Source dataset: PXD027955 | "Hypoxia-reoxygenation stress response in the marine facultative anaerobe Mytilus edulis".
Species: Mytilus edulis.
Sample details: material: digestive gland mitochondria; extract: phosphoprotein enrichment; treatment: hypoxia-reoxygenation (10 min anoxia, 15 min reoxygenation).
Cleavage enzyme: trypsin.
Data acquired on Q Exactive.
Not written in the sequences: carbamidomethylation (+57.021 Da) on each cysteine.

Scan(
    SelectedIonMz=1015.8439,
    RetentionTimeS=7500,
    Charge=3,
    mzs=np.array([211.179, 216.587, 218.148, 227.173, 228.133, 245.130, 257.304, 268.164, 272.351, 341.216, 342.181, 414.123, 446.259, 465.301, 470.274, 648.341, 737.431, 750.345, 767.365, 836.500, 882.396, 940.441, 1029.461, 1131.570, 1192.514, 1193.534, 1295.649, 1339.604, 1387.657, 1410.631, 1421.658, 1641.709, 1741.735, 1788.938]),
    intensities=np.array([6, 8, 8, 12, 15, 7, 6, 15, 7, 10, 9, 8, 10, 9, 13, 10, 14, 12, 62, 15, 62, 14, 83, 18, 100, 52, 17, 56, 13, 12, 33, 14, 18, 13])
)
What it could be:
#1 ILNPPFKPAVVQTDDAFYFDQEFTSR (fairly confident, 90%)
Mods: none
Chemical formula: C142H205N33O42
Monoisotopic mass: 3044.4920 Da
Precursor mass error: +5.9 ppm
Explained intensity: 68%
Backbone bonds with an ion: 9 of 25
Neutral mass: 3044.510 Da
Matched peaks: b2 = 227.17, internal LN = 228.13, internal PF = 245.13, internal PAV = 268.16, b3 = 341.22, internal PPF = 342.18, internal PPFK = 470.27, y6-17 = 750.35, y6 = 767.37, y7 = 882.40, y24^3 = 940.44, y8 = 1029.46, b20-17^2 = 1131.57, y9 = 1192.51, y10 = 1339.60, y11 = 1410.63, y14 = 1741.74